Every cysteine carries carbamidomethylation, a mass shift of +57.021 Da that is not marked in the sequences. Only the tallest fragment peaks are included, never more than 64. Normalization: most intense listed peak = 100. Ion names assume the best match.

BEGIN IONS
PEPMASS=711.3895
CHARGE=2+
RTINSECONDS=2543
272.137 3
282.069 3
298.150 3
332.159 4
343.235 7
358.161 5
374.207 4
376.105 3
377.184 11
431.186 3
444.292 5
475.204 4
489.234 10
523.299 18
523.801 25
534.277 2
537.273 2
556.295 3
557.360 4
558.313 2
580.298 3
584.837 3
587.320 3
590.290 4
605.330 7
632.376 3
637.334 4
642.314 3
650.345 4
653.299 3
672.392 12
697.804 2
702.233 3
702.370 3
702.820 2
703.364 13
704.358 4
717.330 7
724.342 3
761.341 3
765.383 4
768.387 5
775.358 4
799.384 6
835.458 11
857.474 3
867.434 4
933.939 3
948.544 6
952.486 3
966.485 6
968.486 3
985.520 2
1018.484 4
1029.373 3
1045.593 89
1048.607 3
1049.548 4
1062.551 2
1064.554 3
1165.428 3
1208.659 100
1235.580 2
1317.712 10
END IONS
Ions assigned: 343.235 y(3), 557.360 y(5), 672.392 y(6), 835.458 y(7), 948.544 y(8), 1045.593 y(9), 523.299 y(9)^2, 1208.659 y(10), 377.184 b(3), 587.320 b(5), 374.207 internal YPL, 489.234 internal PLYD, 537.273 internal YPLY, 703.364 internal PLYDIT
ID: NVYPLYDITPVK
Match probability: 99%
Alternatives: n/a
Calculated monoisotopic mass: 1420.7602 Da
Intensity explained: 59%
Cleavages seen: 7 of 11
Cleavage: one end was not made by the enzyme
Residues the ladder does not order: N1-V2, I8-T9, P10-K12

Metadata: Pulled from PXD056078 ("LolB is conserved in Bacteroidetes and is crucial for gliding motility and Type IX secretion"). Species sampled: Flavobacterium johnsoniae. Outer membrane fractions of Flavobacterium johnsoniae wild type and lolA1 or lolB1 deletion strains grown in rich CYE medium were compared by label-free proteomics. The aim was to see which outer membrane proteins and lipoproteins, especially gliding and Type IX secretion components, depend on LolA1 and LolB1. Digestion was done with trypsin. Instrument | timsTOF Pro.